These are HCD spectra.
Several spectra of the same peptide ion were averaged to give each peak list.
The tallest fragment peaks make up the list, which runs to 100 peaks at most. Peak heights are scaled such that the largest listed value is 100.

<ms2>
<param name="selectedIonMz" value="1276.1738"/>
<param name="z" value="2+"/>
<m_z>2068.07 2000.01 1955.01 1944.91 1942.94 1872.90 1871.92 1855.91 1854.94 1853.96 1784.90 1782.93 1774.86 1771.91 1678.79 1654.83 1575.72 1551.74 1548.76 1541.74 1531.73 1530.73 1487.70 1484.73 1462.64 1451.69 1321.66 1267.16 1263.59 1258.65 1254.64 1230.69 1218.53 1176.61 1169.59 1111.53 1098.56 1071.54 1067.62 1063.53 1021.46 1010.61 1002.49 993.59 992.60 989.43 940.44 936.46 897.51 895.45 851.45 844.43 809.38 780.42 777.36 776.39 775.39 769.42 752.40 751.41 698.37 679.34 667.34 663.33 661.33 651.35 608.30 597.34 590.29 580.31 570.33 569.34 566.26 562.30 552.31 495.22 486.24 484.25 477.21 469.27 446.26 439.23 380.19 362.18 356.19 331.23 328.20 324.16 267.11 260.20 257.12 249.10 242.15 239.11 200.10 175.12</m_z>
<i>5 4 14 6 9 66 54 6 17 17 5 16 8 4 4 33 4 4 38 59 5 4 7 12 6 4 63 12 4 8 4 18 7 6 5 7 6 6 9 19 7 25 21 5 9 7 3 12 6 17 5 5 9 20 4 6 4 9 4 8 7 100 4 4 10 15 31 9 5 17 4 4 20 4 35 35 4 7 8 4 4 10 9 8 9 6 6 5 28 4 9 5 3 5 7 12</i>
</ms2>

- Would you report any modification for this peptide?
  Nope.

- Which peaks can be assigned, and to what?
  175.12 = y1 | 200.10 = b2 | 239.11 = b3-18 | 242.15 = QL internal | 257.12 = b3 | 328.20 = a4 | 356.19 = b4 | 439.23 = y3 | 484.25 = b5 | 552.31 = y4 | 569.34 = a6 | 580.31 = b6-17 | 597.34 = b6 | 661.33 = y11^2 | 667.34 = y5 | 698.37 = b7 | 751.41 = b8-18 | 752.40 = b8-17 | 769.42 = b8 | 780.42 = y6 | 895.45 = y7 | 897.51 = b9 | 992.60 = b10-18 | 993.59 = b10-17 | 1010.61 = b10 | 1067.62 = b11 | 1098.56 = y19^2 | 1111.53 = y9 | 1176.61 = y21^2 | 1230.69 = b12 | 1267.16 = prec-18^2 | 1321.66 = y11 | 1484.73 = y12 | 1541.74 = y13 | 1654.83 = y14 | 1771.91 = b17 | 1782.93 = y15 | 1853.96 = y16 | 1854.94 = y16+i | 1855.91 = y16+2i | 1955.01 = y17 | 2000.01 = b19 | 2068.07 = y18

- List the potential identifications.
  AQGVQLTAKLGYPITDDLDIYTR, 0.99

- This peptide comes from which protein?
  Outer membrane protein A (ompA, P0A910), residues 95 to 117.